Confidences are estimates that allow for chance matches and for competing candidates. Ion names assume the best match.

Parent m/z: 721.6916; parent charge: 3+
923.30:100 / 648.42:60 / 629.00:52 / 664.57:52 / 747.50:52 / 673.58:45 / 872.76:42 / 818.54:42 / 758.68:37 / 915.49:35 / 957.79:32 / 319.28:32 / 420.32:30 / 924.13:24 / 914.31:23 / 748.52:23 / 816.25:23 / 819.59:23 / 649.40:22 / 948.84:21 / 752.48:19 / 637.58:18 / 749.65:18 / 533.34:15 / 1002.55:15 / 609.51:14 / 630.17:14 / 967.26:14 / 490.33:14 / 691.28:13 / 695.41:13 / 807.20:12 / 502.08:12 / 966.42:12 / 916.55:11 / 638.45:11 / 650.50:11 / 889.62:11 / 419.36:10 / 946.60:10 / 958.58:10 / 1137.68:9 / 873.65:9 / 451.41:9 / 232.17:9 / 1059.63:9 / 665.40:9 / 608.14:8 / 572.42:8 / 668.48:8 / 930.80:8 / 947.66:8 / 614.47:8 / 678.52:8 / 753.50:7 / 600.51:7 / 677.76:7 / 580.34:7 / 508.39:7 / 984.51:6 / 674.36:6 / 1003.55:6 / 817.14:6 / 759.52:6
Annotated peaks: 232.17 = y2, 319.28 = y3, 420.32 = y4, 533.34 = y5, 648.42 = y6, 747.50 = y7, 818.54 = y8, 889.62 = y9, 946.60 = y10, 419.36 = b1, 490.33 = b2, 752.48 = b4, 915.49 = b5, 1002.55 = b6, 1059.63 = b7, 673.58 = b11²⁺, 758.68 = b13²⁺, 816.25 = b14²⁺, 923.30 = b16²⁺, 966.42 = b17²⁺, 572.42 = y13-H2O²⁺, 984.51 = b6-H2O, 600.51 = b9-H2O²⁺, 629.00 = b10-H2O²⁺, 664.57 = b11-H2O²⁺, 807.20 = b14-H2O²⁺, 957.79 = b17-H2O²⁺, 609.51 = b9²⁺ or a3, 872.76 = b15²⁺ or y18²⁺, 649.40 = y6 13C, 748.52 = y7 13C, 753.50 = b4 13C, 819.59 = y8 13C, 916.55 = b5 13C, 947.66 = y10 13C, 1003.55 = b6 13C
Best hit: [iTRAQ8plex]-NAFDYSGGTGAAVDLTSGR, secure, 99%
Monoisotopic mass: 2162.0547 Da
Intensity explained: 74%
Protein match: Protein piccolo (Pclo, Q9JKS6)
Position in protein: 2956-2974
Observed mass: 2162.053 Da

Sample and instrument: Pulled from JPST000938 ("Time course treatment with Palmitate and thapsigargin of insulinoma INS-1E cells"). Taxon: Rattus rattus. Conditions of this sample: material: INS-1E insulinoma cells; strain: INS-1E. Proteins were proteolysed with trypsin. Tandem mass spectra were obtained on LTQ Orbitrap Velos by means of CID fragmentation. Fragments were measured at unit resolution, so match them within 0.5 m/z.